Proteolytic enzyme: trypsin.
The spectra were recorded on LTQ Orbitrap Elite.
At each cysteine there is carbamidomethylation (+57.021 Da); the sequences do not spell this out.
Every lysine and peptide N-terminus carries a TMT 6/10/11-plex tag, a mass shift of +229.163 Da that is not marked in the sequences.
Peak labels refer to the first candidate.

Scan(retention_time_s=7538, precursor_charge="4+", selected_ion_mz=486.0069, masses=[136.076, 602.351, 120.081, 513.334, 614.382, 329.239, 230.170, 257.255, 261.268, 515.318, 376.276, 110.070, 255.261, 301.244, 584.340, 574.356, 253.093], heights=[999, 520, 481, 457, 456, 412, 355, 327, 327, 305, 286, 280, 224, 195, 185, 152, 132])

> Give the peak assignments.
110.070 [Imm-H], 120.081 [Imm-F], 136.076 [Imm-Y], 230.170 [cleaved tag], 253.093 [internal DH], 301.244 [a1], 329.239 [b1], 376.276 [y1], 513.334 [y2], 515.318 [b2], 574.356 [a3], 584.340 [b3-H2O], 602.351 [b3], 614.382 [y3]

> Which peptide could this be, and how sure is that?
- VWSYFYDHTHK, 99%